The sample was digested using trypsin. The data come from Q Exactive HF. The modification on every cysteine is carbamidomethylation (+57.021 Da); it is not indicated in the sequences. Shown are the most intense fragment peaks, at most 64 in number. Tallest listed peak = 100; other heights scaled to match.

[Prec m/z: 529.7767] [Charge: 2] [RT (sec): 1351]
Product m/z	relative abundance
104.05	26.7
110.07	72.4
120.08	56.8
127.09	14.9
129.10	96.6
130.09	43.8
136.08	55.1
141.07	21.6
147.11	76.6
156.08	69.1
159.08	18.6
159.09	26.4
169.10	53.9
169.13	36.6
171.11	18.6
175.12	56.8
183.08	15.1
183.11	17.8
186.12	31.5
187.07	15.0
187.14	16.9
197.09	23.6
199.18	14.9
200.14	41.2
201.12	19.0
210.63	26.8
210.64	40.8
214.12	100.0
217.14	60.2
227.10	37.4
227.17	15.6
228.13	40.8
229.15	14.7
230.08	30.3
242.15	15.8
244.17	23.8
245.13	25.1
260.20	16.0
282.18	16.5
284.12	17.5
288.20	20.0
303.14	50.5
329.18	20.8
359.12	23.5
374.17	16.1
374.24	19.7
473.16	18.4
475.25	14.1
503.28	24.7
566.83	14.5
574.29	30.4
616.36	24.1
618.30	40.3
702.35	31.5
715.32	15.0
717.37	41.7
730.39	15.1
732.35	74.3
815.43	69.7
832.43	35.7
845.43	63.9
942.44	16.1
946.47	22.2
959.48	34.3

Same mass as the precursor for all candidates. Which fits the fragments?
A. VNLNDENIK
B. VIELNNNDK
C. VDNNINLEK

Chosen: A (VNLNDENIK).

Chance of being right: 99%
Matched peaks: {"214.12": "b2", "129.10": "y1-H2O", "147.11": "y1", "732.35": "y6", "845.43": "y7", "130.09": "y1-NH3", "618.30": "y5", "959.48": "y8", "186.12": "a2", "503.28": "y4", "197.09": "b2-NH3", "359.12": "internal NDE", "374.24": "y3", "473.16": "internal NDEN", "942.44": "y8-NH3", "260.20": "y2", "715.32": "y6-NH3"}